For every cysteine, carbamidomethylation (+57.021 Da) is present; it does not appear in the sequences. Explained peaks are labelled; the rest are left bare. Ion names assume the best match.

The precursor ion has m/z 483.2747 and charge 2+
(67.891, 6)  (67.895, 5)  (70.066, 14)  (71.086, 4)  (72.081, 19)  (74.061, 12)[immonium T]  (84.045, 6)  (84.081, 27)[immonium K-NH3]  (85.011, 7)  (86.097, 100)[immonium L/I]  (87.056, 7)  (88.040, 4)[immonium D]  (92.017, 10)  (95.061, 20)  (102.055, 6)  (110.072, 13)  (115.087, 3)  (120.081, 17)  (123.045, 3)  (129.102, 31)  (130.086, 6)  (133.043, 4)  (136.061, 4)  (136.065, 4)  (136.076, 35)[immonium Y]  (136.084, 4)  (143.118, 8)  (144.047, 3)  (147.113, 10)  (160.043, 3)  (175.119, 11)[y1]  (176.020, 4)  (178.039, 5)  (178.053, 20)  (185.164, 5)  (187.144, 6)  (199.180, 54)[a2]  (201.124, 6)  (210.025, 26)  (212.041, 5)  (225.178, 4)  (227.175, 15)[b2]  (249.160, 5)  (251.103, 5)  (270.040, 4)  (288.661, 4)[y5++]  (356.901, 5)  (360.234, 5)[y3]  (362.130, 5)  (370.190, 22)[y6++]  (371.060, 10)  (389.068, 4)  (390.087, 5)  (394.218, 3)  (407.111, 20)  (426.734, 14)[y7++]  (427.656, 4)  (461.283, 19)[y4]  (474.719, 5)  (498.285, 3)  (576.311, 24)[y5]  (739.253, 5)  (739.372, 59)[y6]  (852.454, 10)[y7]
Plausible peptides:
#1 LLYDTKGR (high, 99%)
Molecular formula: C43H72N12O13
Theoretical neutral mass: 964.5342 Da
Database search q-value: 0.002
Order not fixed by the main ion series: K6-G7

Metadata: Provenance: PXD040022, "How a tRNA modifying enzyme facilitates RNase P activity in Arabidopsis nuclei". Sample from Nicotiana benthamiana. Transient expression in N. benthamiana leaves; anti-HA and/or anti-FLAG immunoprecipitation; eluted proteins trypsin digested; nanoLC-ESI-MS/MS on Q Exactive Plus. The sample: material: leaves; extract: immunoprecipitation. Protein cleavage by trypsin.